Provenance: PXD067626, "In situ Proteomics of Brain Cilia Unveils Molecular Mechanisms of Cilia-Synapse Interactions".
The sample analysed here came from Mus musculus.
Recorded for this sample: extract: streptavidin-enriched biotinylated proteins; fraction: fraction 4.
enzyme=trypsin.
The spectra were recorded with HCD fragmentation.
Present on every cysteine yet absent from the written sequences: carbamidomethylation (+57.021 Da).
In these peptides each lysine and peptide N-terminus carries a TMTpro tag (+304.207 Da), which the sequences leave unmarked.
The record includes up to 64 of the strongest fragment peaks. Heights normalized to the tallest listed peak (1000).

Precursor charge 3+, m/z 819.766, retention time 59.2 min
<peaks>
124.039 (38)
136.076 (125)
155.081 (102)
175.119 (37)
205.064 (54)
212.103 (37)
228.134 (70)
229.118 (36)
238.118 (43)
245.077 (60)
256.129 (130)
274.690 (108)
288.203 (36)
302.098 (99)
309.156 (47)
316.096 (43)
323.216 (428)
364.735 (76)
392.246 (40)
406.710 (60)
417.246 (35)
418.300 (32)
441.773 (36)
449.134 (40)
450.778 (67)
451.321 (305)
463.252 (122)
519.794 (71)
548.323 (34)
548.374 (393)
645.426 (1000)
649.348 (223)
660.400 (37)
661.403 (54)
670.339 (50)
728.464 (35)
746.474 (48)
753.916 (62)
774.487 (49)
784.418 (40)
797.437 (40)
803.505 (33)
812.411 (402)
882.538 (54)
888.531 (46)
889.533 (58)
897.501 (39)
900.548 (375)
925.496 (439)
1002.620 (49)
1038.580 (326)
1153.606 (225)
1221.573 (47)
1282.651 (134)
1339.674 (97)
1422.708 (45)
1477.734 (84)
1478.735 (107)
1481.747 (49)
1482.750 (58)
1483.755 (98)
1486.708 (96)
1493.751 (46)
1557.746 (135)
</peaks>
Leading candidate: SQEYLLDEGM(ox)APGTPPK
Match confidence: 0.99
Mods: oxidation on M10; Elemental formula: C96[13C]14H175N21[15N]4O35S; Matched intensity: 79%; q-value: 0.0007; Protein match: Caskin-1 (Caskin1, Q6P9K8); Taxon: Mus musculus; Residues the ladder does not order: Q2-E3, P12-G13
Fragment annotation:
- imm(Y), 136.076
- int(PG), 155.081
- int(GM(ox)), 205.064
- int(LD), 229.118
- int(PGT-H2O), 238.118
- int(DE), 245.077
- int(PGT), 256.129
- y2++, 274.690
- int(DEG), 302.098
- y3++, 323.216
- y4-H2O++, 364.735
- b1, 392.246
- y6-H2O++, 441.773
- int(DEGM(ox)), 449.134
- y6++, 450.778
- y1, 451.321
- y2, 548.374
- y3, 645.426
- b3, 649.348
- y4-H2O, 728.464
- y4, 746.474
- a4, 784.418
- b4, 812.411
- y6-H2O, 882.538
- a5, 897.501
- y6, 900.548
- b5, 925.496
- b6, 1038.580
- b7, 1153.606
- b8, 1282.651
- b9, 1339.674
- b10-CH4SO, 1422.708
- b10, 1486.708
- b11-CH4SO, 1493.751
- b11, 1557.746